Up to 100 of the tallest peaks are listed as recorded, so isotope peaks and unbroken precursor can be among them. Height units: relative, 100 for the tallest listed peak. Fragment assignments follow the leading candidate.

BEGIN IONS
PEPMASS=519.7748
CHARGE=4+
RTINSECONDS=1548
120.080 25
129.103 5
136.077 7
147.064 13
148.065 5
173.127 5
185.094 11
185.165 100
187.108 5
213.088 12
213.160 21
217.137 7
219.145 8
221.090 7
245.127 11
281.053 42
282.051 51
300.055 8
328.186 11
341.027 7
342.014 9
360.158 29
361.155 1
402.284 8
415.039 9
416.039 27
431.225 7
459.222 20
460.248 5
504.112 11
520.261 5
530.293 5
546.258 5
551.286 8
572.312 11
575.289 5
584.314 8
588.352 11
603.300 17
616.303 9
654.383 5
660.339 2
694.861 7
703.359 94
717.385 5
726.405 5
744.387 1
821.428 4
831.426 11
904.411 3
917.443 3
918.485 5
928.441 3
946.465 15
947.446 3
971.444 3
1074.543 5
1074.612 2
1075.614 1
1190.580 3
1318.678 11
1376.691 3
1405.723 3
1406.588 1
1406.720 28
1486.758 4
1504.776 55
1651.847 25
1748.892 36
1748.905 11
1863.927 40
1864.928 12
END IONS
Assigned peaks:
402.284 y3
588.352 y5
717.385 y6
831.426 y7
946.465 y8
1074.543 y9
603.300 y10^2
1318.678 y11
1405.723 y12
703.359 y12^2
1504.776 y13
1651.847 y14
551.286 y14^3
1748.905 y15
1863.927 y16
213.160 b2
328.186 b3
572.312 b5
129.103 y1-H2O
928.441 y8-H2O
1486.758 y13-H2O
744.387 y13-NH3^2
185.165 a2
185.094 internal-DP-CO
187.108 internal-VS
213.088 internal-DP
245.127 internal-PF
360.158 internal-DPF
431.225 internal-PFVS
459.222 internal-VDPF
120.080 imm F
1864.928 y16 isotope
Plausible peptides:
- LVDPFVSLMKDNEGEVRK, firm, 99%
Modified residues: none; Error: -1.0 ppm; Intensity explained: 62%; Observed mass: 2075.070 Da

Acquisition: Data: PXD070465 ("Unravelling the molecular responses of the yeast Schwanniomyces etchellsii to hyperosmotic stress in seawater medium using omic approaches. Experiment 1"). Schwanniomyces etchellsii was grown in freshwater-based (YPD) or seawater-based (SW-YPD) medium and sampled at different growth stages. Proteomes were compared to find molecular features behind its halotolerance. Conditions of this sample: organism: Schwanniomyces etchellsii; strain: CECT 11406; material: yeast cells. Digestion enzyme: trypsin. Acquired on TripleTOF 6600+.